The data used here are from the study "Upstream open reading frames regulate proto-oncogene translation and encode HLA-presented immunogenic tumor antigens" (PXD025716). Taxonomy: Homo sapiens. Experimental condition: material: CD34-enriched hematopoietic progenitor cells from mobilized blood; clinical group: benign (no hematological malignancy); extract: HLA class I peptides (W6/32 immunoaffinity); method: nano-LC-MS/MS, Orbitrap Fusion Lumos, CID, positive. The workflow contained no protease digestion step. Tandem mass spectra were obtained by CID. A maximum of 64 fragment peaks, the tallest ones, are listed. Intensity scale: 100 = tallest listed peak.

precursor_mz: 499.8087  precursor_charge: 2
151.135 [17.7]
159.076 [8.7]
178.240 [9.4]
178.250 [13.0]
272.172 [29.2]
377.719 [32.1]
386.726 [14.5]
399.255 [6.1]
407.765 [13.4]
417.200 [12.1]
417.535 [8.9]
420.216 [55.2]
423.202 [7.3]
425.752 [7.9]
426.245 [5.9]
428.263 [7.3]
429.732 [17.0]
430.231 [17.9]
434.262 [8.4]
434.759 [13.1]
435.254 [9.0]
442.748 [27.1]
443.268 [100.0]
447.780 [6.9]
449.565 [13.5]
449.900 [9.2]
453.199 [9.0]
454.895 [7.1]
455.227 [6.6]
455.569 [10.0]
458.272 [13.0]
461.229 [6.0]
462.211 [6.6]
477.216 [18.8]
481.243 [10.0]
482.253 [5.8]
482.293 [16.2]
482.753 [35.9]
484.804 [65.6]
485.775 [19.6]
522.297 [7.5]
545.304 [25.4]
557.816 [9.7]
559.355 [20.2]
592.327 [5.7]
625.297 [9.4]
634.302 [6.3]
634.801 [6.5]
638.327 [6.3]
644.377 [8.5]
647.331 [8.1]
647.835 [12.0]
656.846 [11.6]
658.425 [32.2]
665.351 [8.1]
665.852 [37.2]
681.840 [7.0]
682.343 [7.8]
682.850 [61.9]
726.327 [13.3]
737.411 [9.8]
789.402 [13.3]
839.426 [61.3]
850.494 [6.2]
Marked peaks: b7^2+ 377.719, y7-17^2+ 399.255, y7^2+ 407.765, b8-17^2+ 425.752, b8^2+ 434.262, y8-17^2+ 447.780, y5 559.355, y6 658.425, b7-17 737.411, b8-17 850.494
Candidate sequences:
1) SPRVTGRLL: 90%
Mods: none
Mass error: -0.4 ppm
Protein match: Glutamate-rich WD repeat-containing protein 1 (GRWD1, Q9BQ67)
Residues: 223-231
Organism: Homo sapiens
Observed mass: 997.603 Da
Residues the ladder does not order: S1-P2, T5-R7